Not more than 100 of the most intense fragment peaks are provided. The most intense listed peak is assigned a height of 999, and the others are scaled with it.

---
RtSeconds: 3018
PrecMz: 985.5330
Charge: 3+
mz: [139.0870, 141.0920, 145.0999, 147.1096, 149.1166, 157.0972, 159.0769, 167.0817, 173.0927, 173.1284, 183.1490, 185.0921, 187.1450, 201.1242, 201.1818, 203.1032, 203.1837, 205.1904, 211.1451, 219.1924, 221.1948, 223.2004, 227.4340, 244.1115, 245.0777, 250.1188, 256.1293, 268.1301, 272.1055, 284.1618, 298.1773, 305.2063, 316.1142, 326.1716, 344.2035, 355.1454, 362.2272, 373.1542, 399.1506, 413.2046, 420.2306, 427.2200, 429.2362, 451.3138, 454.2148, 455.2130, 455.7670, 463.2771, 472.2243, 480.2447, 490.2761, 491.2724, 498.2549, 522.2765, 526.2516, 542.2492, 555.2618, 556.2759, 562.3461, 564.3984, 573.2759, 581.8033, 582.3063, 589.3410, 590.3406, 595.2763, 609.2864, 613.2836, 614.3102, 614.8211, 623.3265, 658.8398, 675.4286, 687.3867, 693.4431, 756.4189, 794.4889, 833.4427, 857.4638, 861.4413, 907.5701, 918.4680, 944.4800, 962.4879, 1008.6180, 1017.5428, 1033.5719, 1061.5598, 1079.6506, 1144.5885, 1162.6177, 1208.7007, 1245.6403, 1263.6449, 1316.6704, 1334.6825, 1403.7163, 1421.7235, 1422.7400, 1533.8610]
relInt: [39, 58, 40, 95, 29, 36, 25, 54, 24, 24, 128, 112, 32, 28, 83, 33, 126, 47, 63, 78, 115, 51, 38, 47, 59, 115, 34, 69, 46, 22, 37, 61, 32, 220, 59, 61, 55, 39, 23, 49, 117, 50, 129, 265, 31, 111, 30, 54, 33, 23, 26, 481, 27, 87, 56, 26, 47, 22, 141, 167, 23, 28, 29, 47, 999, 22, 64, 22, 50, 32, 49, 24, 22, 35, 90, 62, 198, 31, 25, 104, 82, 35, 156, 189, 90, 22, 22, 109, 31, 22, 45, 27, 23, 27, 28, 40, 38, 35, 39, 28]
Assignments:
internal SP-CO: 157.0972
internal AS: 159.0769
internal SP-H2O: 167.0817
internal TA: 173.0927
internal TV-CO: 173.1284
internal SP: 185.0921
internal TV: 201.1242
internal TT: 203.1032
internal PC[+71.0371]-CO: 244.1115
internal DE: 245.0777
internal ASP: 256.1293
internal PC[+71.0371]: 272.1055
internal DEA: 316.1142
internal EVP: 326.1716
b1: 362.2272
internal PC[+71.0371]T: 373.1542
y1: 451.3138
internal PLDE: 455.2130
a2: 463.2771
b2: 491.2724
a3: 562.3461
y2: 564.3984
b3: 590.3406
y3-H2O: 675.4286
b4: 687.3867
y3: 693.4431
y4: 794.4889
a5: 833.4427
b5: 861.4413
y5: 907.5701
b6-H2O: 944.4800
b6: 962.4879
y6: 1008.6180
b7: 1061.5598
y7: 1079.6506
b8-H2O: 1144.5885
b8: 1162.6177
y8: 1208.7007
b9-H2O: 1245.6403
b9: 1263.6449
b10-H2O: 1316.6704
b10: 1334.6825
b11-H2O: 1403.7163
b11: 1421.7235
y11: 1533.8610
Rank 1: [+304.2054]-GEVPC[+71.0371]TVTTASPLDEATLTELK[+304.2054] (probable)
Modified residues: an iTRAQ 8-plex tag on the N-terminus, propionamide on C5 and an iTRAQ 8-plex tag on K22 | Calculated monoisotopic mass: 2953.5779 Da | Error: -0.3 ppm | Backbone bonds with an ion: 19 of 21 | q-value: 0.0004 | Source protein: ATP synthase peripheral stalk subunit OSCP, mitochondrial (ATP5PO, A0A8C2NCS2) | Taxon: Capra hircus

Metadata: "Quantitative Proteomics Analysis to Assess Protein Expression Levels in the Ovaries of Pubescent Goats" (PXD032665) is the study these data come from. This one is from Capra hircus. Recorded for this sample: strain: Anhui white goat; material: ovary; itraq mix: prepubertal and pubertal ovaries. The proteins underwent trypsin digestion. Tandem mass spectra were obtained on Q Exactive HF.